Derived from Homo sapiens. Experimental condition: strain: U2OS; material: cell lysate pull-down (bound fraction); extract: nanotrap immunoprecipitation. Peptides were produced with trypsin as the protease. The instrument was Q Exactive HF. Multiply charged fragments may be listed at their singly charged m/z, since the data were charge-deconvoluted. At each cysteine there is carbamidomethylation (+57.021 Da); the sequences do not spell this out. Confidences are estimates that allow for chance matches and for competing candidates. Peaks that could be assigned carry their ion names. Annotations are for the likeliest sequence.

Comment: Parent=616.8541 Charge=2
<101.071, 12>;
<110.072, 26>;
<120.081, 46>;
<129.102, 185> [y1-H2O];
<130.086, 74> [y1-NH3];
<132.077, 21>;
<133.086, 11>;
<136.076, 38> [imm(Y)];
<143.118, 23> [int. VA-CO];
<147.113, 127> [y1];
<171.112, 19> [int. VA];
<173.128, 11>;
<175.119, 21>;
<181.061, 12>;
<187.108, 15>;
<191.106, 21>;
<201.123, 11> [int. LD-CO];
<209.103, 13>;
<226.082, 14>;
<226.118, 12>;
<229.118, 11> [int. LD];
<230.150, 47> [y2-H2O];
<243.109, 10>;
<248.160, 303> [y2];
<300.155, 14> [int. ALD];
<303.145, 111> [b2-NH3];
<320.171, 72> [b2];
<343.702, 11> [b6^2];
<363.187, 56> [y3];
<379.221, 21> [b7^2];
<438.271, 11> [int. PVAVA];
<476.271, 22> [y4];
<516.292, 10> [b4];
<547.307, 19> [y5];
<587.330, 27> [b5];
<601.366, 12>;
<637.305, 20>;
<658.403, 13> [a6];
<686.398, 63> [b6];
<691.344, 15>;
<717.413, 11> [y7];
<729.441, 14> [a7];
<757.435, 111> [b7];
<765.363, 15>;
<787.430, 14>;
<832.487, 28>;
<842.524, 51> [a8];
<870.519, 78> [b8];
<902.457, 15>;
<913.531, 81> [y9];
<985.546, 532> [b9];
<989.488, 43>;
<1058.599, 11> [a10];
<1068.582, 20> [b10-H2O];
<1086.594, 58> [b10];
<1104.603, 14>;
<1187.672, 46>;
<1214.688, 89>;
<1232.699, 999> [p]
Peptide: YRPVAVALDTK, almost certain, 99%
Modifications: none
Formula: C56H93N15O16
Calculated monoisotopic mass: 1231.6925 Da
Mass error: +1.0 ppm
Matched intensity: 85%
Neutral mass: 1231.694 Da